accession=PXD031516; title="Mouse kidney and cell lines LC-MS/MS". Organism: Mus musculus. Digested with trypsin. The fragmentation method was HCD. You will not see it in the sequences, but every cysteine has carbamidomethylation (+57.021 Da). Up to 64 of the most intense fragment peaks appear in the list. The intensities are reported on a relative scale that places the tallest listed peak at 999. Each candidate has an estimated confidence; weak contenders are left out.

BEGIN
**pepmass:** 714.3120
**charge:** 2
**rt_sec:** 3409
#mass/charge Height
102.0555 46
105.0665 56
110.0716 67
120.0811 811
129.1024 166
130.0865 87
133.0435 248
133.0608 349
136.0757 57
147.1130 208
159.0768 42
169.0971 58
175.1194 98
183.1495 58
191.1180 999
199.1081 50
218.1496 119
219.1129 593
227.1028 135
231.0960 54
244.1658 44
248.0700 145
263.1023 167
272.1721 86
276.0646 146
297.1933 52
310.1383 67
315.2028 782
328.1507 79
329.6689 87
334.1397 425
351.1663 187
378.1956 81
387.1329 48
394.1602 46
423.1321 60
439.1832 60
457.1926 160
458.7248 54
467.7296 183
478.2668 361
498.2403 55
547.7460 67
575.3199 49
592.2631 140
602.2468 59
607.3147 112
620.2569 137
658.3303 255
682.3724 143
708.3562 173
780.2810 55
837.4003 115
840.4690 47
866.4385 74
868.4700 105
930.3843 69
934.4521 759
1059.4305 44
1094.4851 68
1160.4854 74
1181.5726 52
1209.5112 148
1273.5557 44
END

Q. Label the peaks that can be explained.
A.
y1 +K 147.1130
y2 +A 218.1496
y3 +P 315.2028
y4 +Y 478.2668
y5 +E 607.3147
y6 +T 708.3562
y7 +E 837.4003
y8 +P 934.4521
y8++ 467.7296
y9 +C 1094.4851
y9++ 547.7460
y10 +D 1209.5112
b2 +AF 219.1129
b3 +D 334.1397
y1-H2O 129.1024
y1-NH3 130.0865
y3-H2O 297.1933
y8-H2O++ 458.7248
a2 191.1180
int. PA 169.0971
int. PE-CO 199.1081
int. PE 227.1028
int. ET 231.0960
int. DC-CO 248.0700
int. FD 263.1023
int. DC 276.0646
int. PET-H2O 310.1383
int. PET 328.1507
int. CPE 387.1329
int. TEY 394.1602
int. FDC 423.1321
int. PETE 457.1926
int. PETEY 620.2569
imm. E 102.0555
imm. F 120.0811
imm. C(cam) 133.0435
imm. Y 136.0757

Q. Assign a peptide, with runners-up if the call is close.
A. AFDCPETEYPAK
Confidence: 99%